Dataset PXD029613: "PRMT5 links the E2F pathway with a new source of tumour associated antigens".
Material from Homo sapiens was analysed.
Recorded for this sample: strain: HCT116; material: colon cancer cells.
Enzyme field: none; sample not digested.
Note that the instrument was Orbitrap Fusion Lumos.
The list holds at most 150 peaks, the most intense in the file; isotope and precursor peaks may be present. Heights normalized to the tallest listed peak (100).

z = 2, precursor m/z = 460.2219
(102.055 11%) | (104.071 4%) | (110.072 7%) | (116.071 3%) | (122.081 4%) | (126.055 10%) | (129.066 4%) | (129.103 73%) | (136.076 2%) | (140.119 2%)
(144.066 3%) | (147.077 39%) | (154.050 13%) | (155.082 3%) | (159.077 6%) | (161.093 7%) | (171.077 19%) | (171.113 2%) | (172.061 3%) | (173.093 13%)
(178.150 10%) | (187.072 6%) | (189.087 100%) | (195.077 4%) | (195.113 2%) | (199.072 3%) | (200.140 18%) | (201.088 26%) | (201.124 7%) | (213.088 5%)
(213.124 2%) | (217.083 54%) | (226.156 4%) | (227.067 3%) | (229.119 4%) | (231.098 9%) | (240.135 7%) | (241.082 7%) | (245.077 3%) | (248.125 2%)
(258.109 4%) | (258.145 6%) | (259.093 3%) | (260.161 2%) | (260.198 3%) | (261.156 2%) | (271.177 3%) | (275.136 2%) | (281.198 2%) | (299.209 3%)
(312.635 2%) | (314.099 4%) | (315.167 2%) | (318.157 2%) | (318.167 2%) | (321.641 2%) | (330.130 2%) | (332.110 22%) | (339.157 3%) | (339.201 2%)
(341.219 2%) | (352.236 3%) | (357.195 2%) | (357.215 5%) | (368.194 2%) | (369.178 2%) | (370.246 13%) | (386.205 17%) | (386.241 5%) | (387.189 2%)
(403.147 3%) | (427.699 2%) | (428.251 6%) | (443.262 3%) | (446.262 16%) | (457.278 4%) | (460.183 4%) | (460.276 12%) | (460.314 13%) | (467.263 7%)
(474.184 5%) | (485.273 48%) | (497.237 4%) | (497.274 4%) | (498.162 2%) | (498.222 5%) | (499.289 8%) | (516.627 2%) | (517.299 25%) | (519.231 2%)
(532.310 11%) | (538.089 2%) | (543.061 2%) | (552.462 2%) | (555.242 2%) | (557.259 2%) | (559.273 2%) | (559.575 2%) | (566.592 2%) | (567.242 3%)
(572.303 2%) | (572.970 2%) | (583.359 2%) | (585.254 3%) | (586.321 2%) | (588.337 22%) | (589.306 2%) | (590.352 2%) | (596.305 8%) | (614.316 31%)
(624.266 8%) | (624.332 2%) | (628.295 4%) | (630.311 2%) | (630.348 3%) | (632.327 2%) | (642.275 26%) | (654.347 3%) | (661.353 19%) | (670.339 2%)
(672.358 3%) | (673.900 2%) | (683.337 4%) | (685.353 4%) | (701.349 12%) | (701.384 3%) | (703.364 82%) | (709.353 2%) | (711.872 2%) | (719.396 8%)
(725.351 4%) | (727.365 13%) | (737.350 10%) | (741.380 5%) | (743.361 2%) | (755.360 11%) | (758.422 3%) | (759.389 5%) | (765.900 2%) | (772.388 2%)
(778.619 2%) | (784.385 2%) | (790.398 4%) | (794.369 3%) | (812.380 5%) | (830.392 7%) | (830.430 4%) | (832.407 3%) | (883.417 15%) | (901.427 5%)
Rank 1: SEDAAKVEA
Estimated probability: 99%
Modified residues: none; Error: -0.2 ppm; Intensity explained: 39%; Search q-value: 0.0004; Protein match: Cullin-7 (CUL7, Q14999); Species: Homo sapiens; Observed mass: 918.429 Da; Stretches of unproven order: none
Identified fragments: 189.087 [a2]; 703.364 [y7]; 217.083 [b2]; 201.088 [y2-H2O]; 517.299 [y5]; 588.337 [y6]; 332.110 [b3]; 386.205 [int DAAK]; 446.262 [y4]; 370.246 [int AAKV]; 701.349 [b7]; 102.055 [imm. E]; 499.289 [y5-H2O]; 830.392 [b8]; 428.251 [y4-H2O]; 474.184 [b5]; 812.380 [b8-H2O]; 357.215 [int KVE]; 685.353 [y7-H2O]; 314.099 [b3-H2O]; 683.337 [b7-H2O]; 258.109 [int DAA]; 832.407 [y8]; 403.147 [b4]; 271.177 [int AAK]; 199.072 [b2-H2O]; 585.254 [b6-NH3]; 299.209 [int AKV]; 318.167 [y3]; 339.201 [int KVE-H2O]